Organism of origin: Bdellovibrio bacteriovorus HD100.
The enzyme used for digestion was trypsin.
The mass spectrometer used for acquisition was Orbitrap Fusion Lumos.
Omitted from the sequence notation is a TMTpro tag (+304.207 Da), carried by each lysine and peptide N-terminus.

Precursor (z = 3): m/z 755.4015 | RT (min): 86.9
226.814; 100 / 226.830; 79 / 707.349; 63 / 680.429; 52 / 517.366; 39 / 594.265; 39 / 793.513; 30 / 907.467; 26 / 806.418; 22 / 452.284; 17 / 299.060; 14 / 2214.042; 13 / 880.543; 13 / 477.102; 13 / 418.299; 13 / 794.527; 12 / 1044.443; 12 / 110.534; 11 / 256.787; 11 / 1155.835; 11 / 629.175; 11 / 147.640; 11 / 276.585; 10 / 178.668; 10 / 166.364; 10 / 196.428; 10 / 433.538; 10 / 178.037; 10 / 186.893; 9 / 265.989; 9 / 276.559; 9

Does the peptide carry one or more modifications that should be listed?
No.

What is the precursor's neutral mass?
Take the m/z, subtract 1.00728, multiply what remains by 3, and you get 2263.183 Da.

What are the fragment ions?
594.265 -> y6, 707.349 -> y7, 806.418 -> y8, 907.467 -> y9, 418.299 -> b1, 517.366 -> b2, 680.429 -> b3, 793.513 -> b4, 880.543 -> b5

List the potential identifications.
LVYLSSQDFTVIGGSMSR
Confidence: 99%
Close rivals: n/a

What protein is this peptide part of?
Propionyl-CoA carboxylase beta chain (pccB, Q6MGR4), residues 93 to 110.

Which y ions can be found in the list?
y6, y7, y8 and y9.